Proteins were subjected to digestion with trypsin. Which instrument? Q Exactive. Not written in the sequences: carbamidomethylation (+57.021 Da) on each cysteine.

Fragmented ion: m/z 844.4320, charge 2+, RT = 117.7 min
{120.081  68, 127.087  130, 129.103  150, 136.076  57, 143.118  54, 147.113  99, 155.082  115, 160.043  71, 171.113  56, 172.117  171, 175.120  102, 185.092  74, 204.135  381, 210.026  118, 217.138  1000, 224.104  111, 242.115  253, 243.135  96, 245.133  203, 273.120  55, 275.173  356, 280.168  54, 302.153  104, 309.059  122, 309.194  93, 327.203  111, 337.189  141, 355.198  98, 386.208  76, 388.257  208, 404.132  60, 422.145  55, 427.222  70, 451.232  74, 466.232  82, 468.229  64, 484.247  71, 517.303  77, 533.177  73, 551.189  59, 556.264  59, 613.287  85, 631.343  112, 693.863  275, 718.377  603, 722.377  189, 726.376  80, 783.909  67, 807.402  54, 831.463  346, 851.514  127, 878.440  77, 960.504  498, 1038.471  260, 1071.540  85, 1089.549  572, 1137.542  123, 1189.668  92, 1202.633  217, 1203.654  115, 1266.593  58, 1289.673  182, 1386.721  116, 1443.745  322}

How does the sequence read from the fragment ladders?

Since the precursor at m/z 844.4320 has charge 2+, its neutral mass is 1686.849 Da.

y series, read from the C-terminus, beginning at water plus a proton (19.018):
y1 147.113: +128.095 = K
y2 204.135: +57.022 = G
y3 275.173: +71.038 = A
y4 388.257: +113.084 = L/I
y5 517.303: +129.046 = E
y6 631.343: +114.040 = N
y7 718.377: +87.034 = S
y8 831.463: +113.086 = L/I
y9 960.504: +129.041 = E
y10 1089.549: +129.045 = E
y11 1202.633: +113.084 = L/I
y12 1289.673: +87.040 = S
y13 1386.721: +97.048 = P
y14 1443.745: +57.024 = G
What is left from the last y ion to MH+: 244.11 = possibly F + P, or L/I + M (order not shown)

The b ions, taken from the N-terminus, build up from a proton (1.007):
b2 245.133: +244.126 = possibly F + P, or L/I + M (order not shown)
b3 302.153: +57.020 = G

Result: [244.126]GPSLEELSNELAGK, incomplete where a mass is shown. L is written for L/I.

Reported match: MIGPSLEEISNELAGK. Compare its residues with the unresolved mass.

- MI: calculated 244.125, observed 244.126
Calculated mass 1686.850 Da; observed 1686.849 Da.

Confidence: almost certain
What each peak is: {"int(GP-28)": 127.087, "y(1)-18": 129.103, "int(IG-28)": 143.118, "y(1)": 147.113, "int(GP)": 155.082, "int(IG)": 171.113, "int(PS)": 185.092, "y(2)": 204.135, "a(2)": 217.138, "int(GPS-18)": 224.104, "int(GPS)": 242.115, "int(LE)": 243.135, "b(2)": 245.133, "y(3)": 275.173, "b(3)": 302.153, "int(IGPS)": 355.198, "y(4)": 388.257, "int(PSLE)": 427.222, "b(5)-18": 468.229, "y(5)": 517.303, "int(PSLEE)": 556.264, "y(6)": 631.343, "y(13)(2+)": 693.863, "y(7)": 718.377, "y(14)(2+)": 722.377, "y(8)": 831.463, "y(9)": 960.504, "y(10)-18": 1071.540, "y(10)": 1089.549, "y(11)": 1202.633, "y(12)": 1289.673, "y(13)": 1386.721, "y(14)": 1443.745}